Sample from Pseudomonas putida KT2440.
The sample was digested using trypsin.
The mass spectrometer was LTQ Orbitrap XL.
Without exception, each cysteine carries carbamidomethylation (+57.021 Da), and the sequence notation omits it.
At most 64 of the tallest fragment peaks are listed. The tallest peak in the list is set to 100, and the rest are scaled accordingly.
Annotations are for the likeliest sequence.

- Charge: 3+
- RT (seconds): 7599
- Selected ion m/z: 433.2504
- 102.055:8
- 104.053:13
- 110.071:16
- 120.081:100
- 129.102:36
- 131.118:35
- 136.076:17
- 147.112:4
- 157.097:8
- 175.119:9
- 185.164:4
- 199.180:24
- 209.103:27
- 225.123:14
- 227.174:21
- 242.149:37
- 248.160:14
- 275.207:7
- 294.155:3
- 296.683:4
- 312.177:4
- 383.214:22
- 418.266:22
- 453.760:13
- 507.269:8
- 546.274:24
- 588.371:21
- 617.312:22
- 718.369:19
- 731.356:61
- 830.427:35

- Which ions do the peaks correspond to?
  175.12 is y1 +R, 312.18 is y2 +H, 383.21 is y3 +A, 546.27 is y4 +Y, 617.31 is y5 +A, 731.36 is y6 +N, 830.43 is y7 +V, 242.15 is b2 +LQ, 225.12 is b2-NH3, 199.18 is int(LL-CO), 209.10 is int(AH), 227.17 is int(LL), 110.07 is imm. H, 136.08 is imm. Y

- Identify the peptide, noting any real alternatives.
  - LQLLVNAYAHR: 99%
Likely also present: GVHVNLSGIGLTK/3 at m/z 432.25, with 147.11 is y1, 157.10 is b2, 248.16 is y2, 294.16 is b3, 418.27 is y4, 507.27 is b5, 588.37 is y6